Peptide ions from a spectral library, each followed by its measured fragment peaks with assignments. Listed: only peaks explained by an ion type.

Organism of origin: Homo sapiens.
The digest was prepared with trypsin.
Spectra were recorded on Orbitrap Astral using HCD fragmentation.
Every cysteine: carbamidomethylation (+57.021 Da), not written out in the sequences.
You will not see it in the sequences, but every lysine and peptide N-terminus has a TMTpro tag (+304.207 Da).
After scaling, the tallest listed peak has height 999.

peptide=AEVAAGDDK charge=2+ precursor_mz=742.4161
305.2162	475	cleaved tag
348.2578	465	a1
376.2531	850	b1
451.3176	935	y1
505.2935	899	b2
566.3494	635	y2
576.3665	358	a3
604.3620	544	b3
675.4051	999	b4
681.3707	324	y3
733.4067	248	parent-H2O(2+)
738.3970	975	y4
746.4354	557	b5
809.4263	410	y5
880.4697	443	y6
918.4815	348	b7
1108.5803	392	y8
Probability: 99%

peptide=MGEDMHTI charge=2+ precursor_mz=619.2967
110.0710	999	immonium H
211.1172	17	internal-HT-CO
221.1030	21	internal-HT-H2O
233.1479	39	y2
239.1130	81	internal-HT
241.1121	22	internal-MH-CO
269.1060	102	internal-MH
305.2147	39	cleaved tag
352.1973	162	y3-H2O
370.1540	26	internal-MHT
370.2075	43	y3
408.2629	18	a1
436.2554	79	b1
483.2376	68	y4-H2O
493.2797	27	b2
503.2269	78	b6(2+)
553.7470	78	b7(2+)
610.2888	61	parent-H2O(2+)
622.3184	59	b3
737.3448	849	b4
840.3861	114	a5
868.3846	418	b5
Probability: 99%

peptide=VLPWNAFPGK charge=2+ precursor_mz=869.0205
120.0812	58	immonium F
256.1439	35	internal-PW-CO
284.1383	67	internal-PW
305.2136	154	cleaved tag
372.1641	34	internal-WNA
376.2871	249	a1
398.1808	121	internal-PWN
404.2818	754	b1
451.3187	208	y1
469.2177	51	internal-PWNA
489.3723	70	a2
508.3412	29	y2
517.3652	608	b2
605.3948	999	y3
616.2888	30	internal-PWNAF
752.4634	164	y4
823.5069	40	y5
914.5440	91	b5
937.5400	49	y6
985.5732	92	b6
1132.6471	92	b7
1220.6703	29	y8
Probability: 99%